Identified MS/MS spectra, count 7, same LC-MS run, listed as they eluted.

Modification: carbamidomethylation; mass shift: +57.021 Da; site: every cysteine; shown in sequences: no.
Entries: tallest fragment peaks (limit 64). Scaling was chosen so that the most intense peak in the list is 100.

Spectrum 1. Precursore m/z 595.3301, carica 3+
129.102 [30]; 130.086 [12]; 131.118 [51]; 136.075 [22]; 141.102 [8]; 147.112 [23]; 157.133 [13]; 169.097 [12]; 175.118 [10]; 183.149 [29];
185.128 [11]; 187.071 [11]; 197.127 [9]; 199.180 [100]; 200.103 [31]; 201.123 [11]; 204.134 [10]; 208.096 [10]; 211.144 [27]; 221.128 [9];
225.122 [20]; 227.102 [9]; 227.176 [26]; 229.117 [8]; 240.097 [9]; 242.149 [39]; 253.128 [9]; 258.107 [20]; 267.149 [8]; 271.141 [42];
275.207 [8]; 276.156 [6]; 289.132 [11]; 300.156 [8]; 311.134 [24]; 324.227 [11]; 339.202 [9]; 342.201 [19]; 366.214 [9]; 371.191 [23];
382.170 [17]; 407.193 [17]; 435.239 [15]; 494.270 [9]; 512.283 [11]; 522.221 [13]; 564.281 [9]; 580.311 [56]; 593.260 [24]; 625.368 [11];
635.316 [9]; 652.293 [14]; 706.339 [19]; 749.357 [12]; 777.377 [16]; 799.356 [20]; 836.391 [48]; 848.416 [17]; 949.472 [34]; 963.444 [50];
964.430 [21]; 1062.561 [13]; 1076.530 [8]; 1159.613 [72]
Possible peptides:
1. LQQAALPLLSNAECKK, secure
Peak assignments:
129.102 [30] y_1-H2O+; 130.086 [12] y_1-NH3+; 131.118 [51] ?; 136.075 [22] ?; 141.102 [8] ?; 147.112 [23] y_1+; 157.133 [13] ?; 169.097 [12] ?; 175.118 [10] ?; 183.149 [29] ?;
185.128 [11] ?; 187.071 [11] ?; 197.127 [9] ?; 199.180 [100] ?; 200.103 [31] ?; 201.123 [11] ?; 204.134 [10] ?; 208.096 [10] ?; 211.144 [27] ?; 221.128 [9] ?;
225.122 [20] b_2-NH3+; 227.102 [9] ?; 227.176 [26] ?; 229.117 [8] ?; 240.097 [9] ?; 242.149 [39] b_2+; 253.128 [9] ?; 258.107 [20] ?; 267.149 [8] ?; 271.141 [42] internal-QAA;
275.207 [8] y_2+; 276.156 [6] ?; 289.132 [11] ?; 300.156 [8] ?; 311.134 [24] ?; 324.227 [11] internal-LPL; 339.202 [9] ?; 342.201 [19] ?; 366.214 [9] ?; 371.191 [23] ?;
382.170 [17] ?; 407.193 [17] ?; 435.239 [15] y_3+; 494.270 [9] b_5-H2O+; 512.283 [11] b_5+; 522.221 [13] ?; 564.281 [9] y_4+; 580.311 [56] y_10++; 593.260 [24] ?; 625.368 [11] b_6+;
635.316 [9] y_5+; 652.293 [14] ?; 706.339 [19] ?; 749.357 [12] y_6+; 777.377 [16] ?; 799.356 [20] ?; 836.391 [48] y_7+; 848.416 [17] ?; 949.472 [34] y_8+; 963.444 [50] ?;
964.430 [21] ?; 1062.561 [13] y_9+; 1076.530 [8] ?; 1159.613 [72] y_10+

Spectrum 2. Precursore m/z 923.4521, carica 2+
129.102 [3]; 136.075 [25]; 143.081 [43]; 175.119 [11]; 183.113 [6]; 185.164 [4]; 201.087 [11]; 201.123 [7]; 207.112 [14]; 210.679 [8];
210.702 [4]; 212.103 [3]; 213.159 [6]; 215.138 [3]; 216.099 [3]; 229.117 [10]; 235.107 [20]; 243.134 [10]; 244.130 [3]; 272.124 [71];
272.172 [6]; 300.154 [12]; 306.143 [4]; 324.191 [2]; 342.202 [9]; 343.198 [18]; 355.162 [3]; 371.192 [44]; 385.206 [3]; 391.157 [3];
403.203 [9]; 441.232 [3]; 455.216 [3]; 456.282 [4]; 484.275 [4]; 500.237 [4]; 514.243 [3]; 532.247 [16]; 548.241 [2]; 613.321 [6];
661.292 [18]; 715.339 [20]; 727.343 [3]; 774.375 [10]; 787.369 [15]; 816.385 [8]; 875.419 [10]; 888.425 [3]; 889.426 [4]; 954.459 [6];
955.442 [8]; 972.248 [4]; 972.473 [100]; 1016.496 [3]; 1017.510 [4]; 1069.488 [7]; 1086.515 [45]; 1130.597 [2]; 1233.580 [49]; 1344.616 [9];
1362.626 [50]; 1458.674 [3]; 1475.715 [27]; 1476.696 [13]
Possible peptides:
1. AAEVIEFNPTLEENNR, secure
Peak assignments:
129.102 [3] ?; 136.075 [25] ?; 143.081 [43] b_2+; 175.119 [11] y_1+; 183.113 [6] ?; 185.164 [4] internal-VI-CO; 201.087 [11] internal-AE; 201.123 [7] internal-EV-CO; 207.112 [14] ?; 210.679 [8] ?;
210.702 [4] ?; 212.103 [3] internal-NP; 213.159 [6] internal-VI; 215.138 [3] internal-TL; 216.099 [3] ?; 229.117 [10] internal-EV; 235.107 [20] ?; 243.134 [10] internal-IE; 244.130 [3] a_3+; 272.124 [71] b_3+;
272.172 [6] ?; 300.154 [12] internal-AEV; 306.143 [4] ?; 324.191 [2] internal-EVI-H2O; 342.202 [9] internal-EVI; 343.198 [18] a_4+; 355.162 [3] ?; 371.192 [44] b_4+; 385.206 [3] ?; 391.157 [3] internal-EFN;
403.203 [9] y_3+; 441.232 [3] internal-PTLE; 455.216 [3] ?; 456.282 [4] a_5+; 484.275 [4] b_5+; 500.237 [4] ?; 514.243 [3] y_4-H2O+; 532.247 [16] y_4+; 548.241 [2] ?; 613.321 [6] b_6+;
661.292 [18] y_5+; 715.339 [20] ?; 727.343 [3] ?; 774.375 [10] y_6+; 787.369 [15] ?; 816.385 [8] ?; 875.419 [10] y_7+; 888.425 [3] ?; 889.426 [4] ?; 954.459 [6] b_9-NH3+;
955.442 [8] y_8-NH3+; 972.248 [4] ?; 972.473 [100] y_8+; 1016.496 [3] ?; 1017.510 [4] ?; 1069.488 [7] y_9-NH3+; 1086.515 [45] y_9+; 1130.597 [2] ?; 1233.580 [49] y_10+; 1344.616 [9] y_11-H2O+;
1362.626 [50] y_11+; 1458.674 [3] y_12-NH3+; 1475.715 [27] y_12+; 1476.696 [13] y_12+ 13C

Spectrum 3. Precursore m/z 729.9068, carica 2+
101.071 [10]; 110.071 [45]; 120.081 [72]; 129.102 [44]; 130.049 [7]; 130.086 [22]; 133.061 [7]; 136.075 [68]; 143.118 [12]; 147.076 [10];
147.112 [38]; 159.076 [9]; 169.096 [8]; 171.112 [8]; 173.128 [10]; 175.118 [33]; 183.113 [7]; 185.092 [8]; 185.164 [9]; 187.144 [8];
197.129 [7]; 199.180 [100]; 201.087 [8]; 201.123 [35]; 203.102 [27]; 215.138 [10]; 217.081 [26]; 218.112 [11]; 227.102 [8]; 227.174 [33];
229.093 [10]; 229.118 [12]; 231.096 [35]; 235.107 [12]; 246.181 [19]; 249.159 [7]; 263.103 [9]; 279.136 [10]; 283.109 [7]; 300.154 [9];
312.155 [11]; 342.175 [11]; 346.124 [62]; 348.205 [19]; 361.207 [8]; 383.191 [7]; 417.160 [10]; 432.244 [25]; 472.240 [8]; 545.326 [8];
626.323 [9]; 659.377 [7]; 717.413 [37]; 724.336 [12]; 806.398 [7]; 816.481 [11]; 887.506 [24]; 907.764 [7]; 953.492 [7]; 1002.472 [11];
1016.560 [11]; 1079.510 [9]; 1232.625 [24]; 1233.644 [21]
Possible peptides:
1. ILSEEAVTAIADVK, secure
Peak assignments:
101.071 [10] ?; 110.071 [45] ?; 120.081 [72] ?; 129.102 [44] y_1-H2O+; 130.049 [7] ?; 130.086 [22] y_1-NH3+; 133.061 [7] ?; 136.075 [68] ?; 143.118 [12] ?; 147.076 [10] ?;
147.112 [38] y_1+; 159.076 [9] ?; 169.096 [8] ?; 171.112 [8] ?; 173.128 [10] ?; 175.118 [33] ?; 183.113 [7] ?; 185.092 [8] ?; 185.164 [9] ?; 187.144 [8] ?;
197.129 [7] ?; 199.180 [100] a_2+; 201.087 [8] ?; 201.123 [35] ?; 203.102 [27] ?; 215.138 [10] ?; 217.081 [26] ?; 218.112 [11] ?; 227.102 [8] ?; 227.174 [33] b_2+;
229.093 [10] ?; 229.118 [12] ?; 231.096 [35] ?; 235.107 [12] ?; 246.181 [19] y_2+; 249.159 [7] ?; 263.103 [9] ?; 279.136 [10] ?; 283.109 [7] ?; 300.154 [9] internal-EAV;
312.155 [11] ?; 342.175 [11] ?; 346.124 [62] internal-SEE; 348.205 [19] ?; 361.207 [8] y_3+; 383.191 [7] ?; 417.160 [10] internal-SEEA; 432.244 [25] y_4+; 472.240 [8] ?; 545.326 [8] y_5+;
626.323 [9] ?; 659.377 [7] ?; 717.413 [37] y_7+; 724.336 [12] ?; 806.398 [7] ?; 816.481 [11] y_8+; 887.506 [24] y_9+; 907.764 [7] ?; 953.492 [7] ?; 1002.472 [11] ?;
1016.560 [11] y_10+; 1079.510 [9] ?; 1232.625 [24] y_12+; 1233.644 [21] y_12+ 13C

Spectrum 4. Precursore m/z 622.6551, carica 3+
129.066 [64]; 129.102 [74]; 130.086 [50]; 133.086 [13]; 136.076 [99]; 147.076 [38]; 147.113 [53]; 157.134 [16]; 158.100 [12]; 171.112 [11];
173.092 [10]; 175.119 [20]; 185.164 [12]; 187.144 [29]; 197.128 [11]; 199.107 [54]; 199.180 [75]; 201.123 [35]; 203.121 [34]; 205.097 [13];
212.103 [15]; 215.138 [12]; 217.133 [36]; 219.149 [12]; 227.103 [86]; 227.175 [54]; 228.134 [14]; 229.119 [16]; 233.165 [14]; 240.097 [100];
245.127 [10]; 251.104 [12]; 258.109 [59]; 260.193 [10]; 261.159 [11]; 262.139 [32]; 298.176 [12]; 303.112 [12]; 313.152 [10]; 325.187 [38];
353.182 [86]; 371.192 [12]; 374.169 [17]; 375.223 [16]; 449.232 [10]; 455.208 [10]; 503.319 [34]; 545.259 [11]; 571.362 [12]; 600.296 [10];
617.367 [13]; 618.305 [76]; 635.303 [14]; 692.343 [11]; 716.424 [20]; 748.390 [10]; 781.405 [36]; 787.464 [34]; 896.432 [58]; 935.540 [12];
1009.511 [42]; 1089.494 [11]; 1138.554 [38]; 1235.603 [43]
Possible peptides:
1. EQLIFPEIDYDKIDK, probable
Peak assignments:
129.066 [64] ?; 129.102 [74] y_1-H2O+; 130.086 [50] y_1-NH3+; 133.086 [13] ?; 136.076 [99] imm. Y; 147.076 [38] ?; 147.113 [53] y_1+; 157.134 [16] ?; 158.100 [12] ?; 171.112 [11] ?;
173.092 [10] ?; 175.119 [20] ?; 185.164 [12] ?; 187.144 [29] ?; 197.128 [11] ?; 199.107 [54] internal-PE-CO; 199.180 [75] internal-LI-CO; 201.123 [35] internal-ID-CO; 203.121 [34] ?; 205.097 [13] ?;
212.103 [15] ?; 215.138 [12] ?; 217.133 [36] internal-FP-CO; 219.149 [12] ?; 227.103 [86] internal-PE; 227.175 [54] internal-LI; 228.134 [14] ?; 229.119 [16] internal-ID; 233.165 [14] internal-IF-CO; 240.097 [100] b_2-H2O+;
245.127 [10] internal-FP; 251.104 [12] ?; 258.109 [59] b_2+; 260.193 [10] ?; 261.159 [11] internal-IF; 262.139 [32] y_2+; 298.176 [12] ?; 303.112 [12] ?; 313.152 [10] ?; 325.187 [38] ?;
353.182 [86] b_3-H2O+; 371.192 [12] b_3+; 374.169 [17] internal-FPE; 375.223 [16] y_3+; 449.232 [10] ?; 455.208 [10] internal-PEID; 503.319 [34] y_4+; 545.259 [11] ?; 571.362 [12] ?; 600.296 [10] ?;
617.367 [13] ?; 618.305 [76] y_10++; 635.303 [14] ?; 692.343 [11] ?; 716.424 [20] ?; 748.390 [10] y_12++; 781.405 [36] y_6+; 787.464 [34] ?; 896.432 [58] y_7+; 935.540 [12] ?;
1009.511 [42] y_8+; 1089.494 [11] ?; 1138.554 [38] y_9+; 1235.603 [43] y_10+

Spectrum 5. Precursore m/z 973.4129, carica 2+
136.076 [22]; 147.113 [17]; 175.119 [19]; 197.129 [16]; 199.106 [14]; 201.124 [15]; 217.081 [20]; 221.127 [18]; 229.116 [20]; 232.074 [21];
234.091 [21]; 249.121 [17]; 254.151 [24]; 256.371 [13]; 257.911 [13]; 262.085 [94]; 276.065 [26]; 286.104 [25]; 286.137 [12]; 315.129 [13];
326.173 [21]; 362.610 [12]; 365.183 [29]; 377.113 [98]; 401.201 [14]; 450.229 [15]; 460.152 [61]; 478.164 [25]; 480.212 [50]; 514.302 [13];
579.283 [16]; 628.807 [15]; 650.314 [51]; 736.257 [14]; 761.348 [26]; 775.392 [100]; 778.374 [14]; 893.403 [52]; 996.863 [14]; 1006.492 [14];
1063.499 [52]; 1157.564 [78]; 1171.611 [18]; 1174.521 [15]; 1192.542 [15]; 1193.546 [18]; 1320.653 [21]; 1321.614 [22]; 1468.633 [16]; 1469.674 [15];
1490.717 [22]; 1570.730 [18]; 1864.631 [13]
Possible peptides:
1. TCDTFEEGIDQAVDSMK, secure
Peak assignments:
136.076 [22] ?; 147.113 [17] y_1+; 175.119 [19] ?; 197.129 [16] ?; 199.106 [14] ?; 201.124 [15] internal-ID-CO; 217.081 [20] internal-DT; 221.127 [18] internal-TF-CO; 229.116 [20] internal-ID; 232.074 [21] ?;
234.091 [21] a_2+; 249.121 [17] internal-TF; 254.151 [24] ?; 256.371 [13] ?; 257.911 [13] ?; 262.085 [94] b_2+; 276.065 [26] internal-CD; 286.104 [25] ?; 286.137 [12] internal-GID; 315.129 [13] internal-DQA;
326.173 [21] ?; 362.610 [12] ?; 365.183 [29] y_3+; 377.113 [98] b_3+; 401.201 [14] ?; 450.229 [15] ?; 460.152 [61] b_4-H2O+; 478.164 [25] b_4+; 480.212 [50] y_4+; 514.302 [13] ?;
579.283 [16] y_5+; 628.807 [15] ?; 650.314 [51] y_6+; 736.257 [14] b_6-H2O+; 761.348 [26] y_7-NH3+; 775.392 [100] ?; 778.374 [14] y_7+; 893.403 [52] y_8+; 996.863 [14] ?; 1006.492 [14] y_9+;
1063.499 [52] y_10+; 1157.564 [78] ?; 1171.611 [18] ?; 1174.521 [15] y_11-H2O+; 1192.542 [15] y_11+; 1193.546 [18] y_11+ 13C; 1320.653 [21] ?; 1321.614 [22] y_12+; 1468.633 [16] y_13+; 1469.674 [15] ?;
1490.717 [22] ?; 1570.730 [18] ?; 1864.631 [13] ?

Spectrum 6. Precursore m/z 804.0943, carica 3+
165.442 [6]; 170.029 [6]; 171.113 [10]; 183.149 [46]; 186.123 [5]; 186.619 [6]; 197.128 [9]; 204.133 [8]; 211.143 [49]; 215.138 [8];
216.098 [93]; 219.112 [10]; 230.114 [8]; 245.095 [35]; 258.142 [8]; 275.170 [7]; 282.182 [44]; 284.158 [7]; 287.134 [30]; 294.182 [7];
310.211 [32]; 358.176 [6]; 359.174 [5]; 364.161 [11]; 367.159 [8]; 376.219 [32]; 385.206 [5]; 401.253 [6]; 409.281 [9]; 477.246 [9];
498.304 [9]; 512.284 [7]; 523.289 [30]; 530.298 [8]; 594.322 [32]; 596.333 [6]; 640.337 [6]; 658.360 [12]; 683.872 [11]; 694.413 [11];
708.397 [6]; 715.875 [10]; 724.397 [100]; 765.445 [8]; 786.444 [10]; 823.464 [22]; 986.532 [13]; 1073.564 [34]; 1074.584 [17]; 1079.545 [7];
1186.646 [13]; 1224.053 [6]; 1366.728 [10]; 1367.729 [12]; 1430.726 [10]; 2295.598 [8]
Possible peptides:
1. TNAPIVVGLDPM[+15.9949]LSYVPEHITK, probable
Peak assignments:
165.442 [6] ?; 170.029 [6] ?; 171.113 [10] ?; 183.149 [46] ?; 186.123 [5] ?; 186.619 [6] ?; 197.128 [9] ?; 204.133 [8] ?; 211.143 [49] ?; 215.138 [8] ?;
216.098 [93] b_2+; 219.112 [10] ?; 230.114 [8] ?; 245.095 [35] ?; 258.142 [8] ?; 275.170 [7] ?; 282.182 [44] internal-API; 284.158 [7] ?; 287.134 [30] b_3+; 294.182 [7] ?;
310.211 [32] internal-PIV; 358.176 [6] internal-PM[+15.9949]L; 359.174 [5] ?; 364.161 [11] internal-PEH; 367.159 [8] b_4-NH3+; 376.219 [32] ?; 385.206 [5] internal-VGLD; 401.253 [6] ?; 409.281 [9] internal-PIVV; 477.246 [9] internal-PEHI;
498.304 [9] y_4+; 512.284 [7] ?; 523.289 [30] ?; 530.298 [8] ?; 594.322 [32] ?; 596.333 [6] b_6+; 640.337 [6] ?; 658.360 [12] ?; 683.872 [11] y_12-CH4SO++; 694.413 [11] ?;
708.397 [6] ?; 715.875 [10] y_12++; 724.397 [100] y_6+; 765.445 [8] ?; 786.444 [10] ?; 823.464 [22] y_7+; 986.532 [13] y_8+; 1073.564 [34] y_9+; 1074.584 [17] y_9+ 13C; 1079.545 [7] ?;
1186.646 [13] y_10+; 1224.053 [6] ?; 1366.728 [10] y_12-CH4SO+; 1367.729 [12] y_12-CH4SO+ 13C; 1430.726 [10] y_12+; 2295.598 [8] ?

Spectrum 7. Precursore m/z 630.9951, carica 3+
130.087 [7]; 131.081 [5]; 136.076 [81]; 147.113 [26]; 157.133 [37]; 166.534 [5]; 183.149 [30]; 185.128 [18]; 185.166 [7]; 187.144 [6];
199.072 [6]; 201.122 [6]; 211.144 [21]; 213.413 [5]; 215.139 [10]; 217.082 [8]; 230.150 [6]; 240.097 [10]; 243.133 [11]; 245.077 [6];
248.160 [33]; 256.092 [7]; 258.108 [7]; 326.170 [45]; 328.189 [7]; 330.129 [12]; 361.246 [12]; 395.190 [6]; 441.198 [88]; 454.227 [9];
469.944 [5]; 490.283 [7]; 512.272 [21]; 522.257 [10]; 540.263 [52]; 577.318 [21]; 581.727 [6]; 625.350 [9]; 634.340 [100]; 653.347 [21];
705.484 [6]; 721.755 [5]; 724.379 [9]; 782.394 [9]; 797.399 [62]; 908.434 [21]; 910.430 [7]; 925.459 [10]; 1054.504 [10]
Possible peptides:
1. LAPLDDVLEQYGSELTK, secure
Peak assignments:
130.087 [7] y_1-NH3+; 131.081 [5] ?; 136.076 [81] imm. Y; 147.113 [26] y_1+; 157.133 [37] a_2+; 166.534 [5] ?; 183.149 [30] internal-PL-CO; 185.128 [18] b_2+; 185.166 [7] ?; 187.144 [6] internal-LT-CO;
199.072 [6] internal-SE-H2O; 201.122 [6] ?; 211.144 [21] internal-PL; 213.413 [5] ?; 215.139 [10] internal-LT; 217.082 [8] internal-SE; 230.150 [6] y_2-H2O+; 240.097 [10] internal-EQ-H2O; 243.133 [11] internal-LE; 245.077 [6] ?;
248.160 [33] y_2+; 256.092 [7] ?; 258.108 [7] internal-EQ; 326.170 [45] internal-PLD; 328.189 [7] internal-DVL; 330.129 [12] internal-DDV; 361.246 [12] y_3+; 395.190 [6] ?; 441.198 [88] internal-PLDD; 454.227 [9] y_8-H2O++;
469.944 [5] ?; 490.283 [7] y_4+; 512.272 [21] ?; 522.257 [10] ?; 540.263 [52] internal-PLDDV; 577.318 [21] y_5+; 581.727 [6] ?; 625.350 [9] ?; 634.340 [100] y_6+; 653.347 [21] internal-PLDDVL;
705.484 [6] ?; 721.755 [5] ?; 724.379 [9] b_7+; 782.394 [9] ?; 797.399 [62] y_7+; 908.434 [21] y_8-NH3+; 910.430 [7] ?; 925.459 [10] y_8+; 1054.504 [10] y_9+

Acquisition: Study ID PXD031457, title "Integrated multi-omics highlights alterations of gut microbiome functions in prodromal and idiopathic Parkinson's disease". Multi-omics study (metagenomics, metatranscriptomics, metabolomics and metaproteomics) of fecal microbiomes from people with Parkinson's disease, people with idiopathic REM sleep behaviour disorder (a prodrome of Parkinson's disease) and healthy controls. These runs are label-free metaproteomics of stool samples, aimed at functional differences of the gut microbiome between the groups. Recorded for this sample: organism: human gut metagenome; material: feces. Proteins were subjected to digestion with trypsin. Instrument for these spectra: Q Exactive HF.